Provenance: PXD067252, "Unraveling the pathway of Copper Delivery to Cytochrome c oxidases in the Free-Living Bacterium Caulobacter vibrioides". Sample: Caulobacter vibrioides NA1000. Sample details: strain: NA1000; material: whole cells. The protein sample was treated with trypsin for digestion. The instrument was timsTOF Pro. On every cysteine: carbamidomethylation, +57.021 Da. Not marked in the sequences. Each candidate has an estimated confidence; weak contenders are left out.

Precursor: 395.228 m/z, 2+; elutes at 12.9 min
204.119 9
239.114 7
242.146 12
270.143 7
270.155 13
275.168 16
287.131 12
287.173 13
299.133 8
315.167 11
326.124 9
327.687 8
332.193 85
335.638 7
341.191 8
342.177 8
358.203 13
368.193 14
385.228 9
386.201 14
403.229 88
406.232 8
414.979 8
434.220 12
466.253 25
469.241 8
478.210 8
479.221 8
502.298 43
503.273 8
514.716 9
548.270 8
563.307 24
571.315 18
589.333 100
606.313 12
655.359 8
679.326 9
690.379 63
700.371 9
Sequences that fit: {"VTSVAGAGK": "99%"}
Theoretical neutral mass: 788.4392 Da
Explained intensity: 59%
Bond coverage: 6 of 8
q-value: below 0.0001
Precursor neutral mass: 788.441 Da
Residues the ladder does not order: A7-K9
Peak labels:
m/z 275.17: y3
m/z 332.19: y4
m/z 403.23: y5
m/z 502.30: y6
m/z 589.33: y7
m/z 690.38: y8
m/z 315.17: y4-NH3
m/z 386.20: y5-NH3
m/z 571.32: y7-H2O
m/z 270.14: b3-H2O